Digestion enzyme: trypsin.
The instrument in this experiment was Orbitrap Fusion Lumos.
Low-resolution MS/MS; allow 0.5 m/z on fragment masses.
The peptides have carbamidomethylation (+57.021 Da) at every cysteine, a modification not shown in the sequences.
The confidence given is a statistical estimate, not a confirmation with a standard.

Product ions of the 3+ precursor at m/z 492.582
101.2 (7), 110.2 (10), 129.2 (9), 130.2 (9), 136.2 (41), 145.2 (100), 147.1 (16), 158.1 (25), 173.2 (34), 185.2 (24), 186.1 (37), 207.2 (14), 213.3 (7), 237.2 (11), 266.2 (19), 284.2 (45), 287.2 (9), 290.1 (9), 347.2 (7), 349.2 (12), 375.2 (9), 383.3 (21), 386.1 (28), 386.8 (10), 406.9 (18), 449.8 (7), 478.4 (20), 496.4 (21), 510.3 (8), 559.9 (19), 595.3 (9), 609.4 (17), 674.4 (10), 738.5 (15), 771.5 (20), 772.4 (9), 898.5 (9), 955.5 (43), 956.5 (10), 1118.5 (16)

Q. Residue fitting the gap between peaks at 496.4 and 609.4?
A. The distance between the peaks is 113.0, which fits the residue mass of leucine or isoleucine (L/I), 113.1.

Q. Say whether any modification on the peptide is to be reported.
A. No modifications to list.

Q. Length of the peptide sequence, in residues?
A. Residues: 13.

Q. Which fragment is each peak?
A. 147.1 (y1 +K); 284.2 (y2 +H); 383.3 (y3 +V); 496.4 (y4 +L); 609.4 (y5 +L); 738.5 (y6 +E); 898.5 (y7 +C); 449.8 (y7^2+); 955.5 (y8 +G); 1118.5 (y9 +Y); 559.9 (y9^2+); 595.3 (y10^2+ +A); 173.2 (b2 +TA); 287.2 (b3 +N); 129.2 (y1-H2O); 266.2 (y2-H2O); 145.2 (a2); 478.4 (y8^2+ or y4-H2O); 110.2 (H immonium); 136.2 (Y immonium); 956.5 (y8 isotope)

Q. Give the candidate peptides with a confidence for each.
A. TANAYGCELLVHK
ID confidence: 0.99

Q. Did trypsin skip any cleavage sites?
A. No, none.

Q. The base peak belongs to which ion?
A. What appears at m/z 145.2 is a2, namely the first 2 residues (TA), charge 1+, minus CO.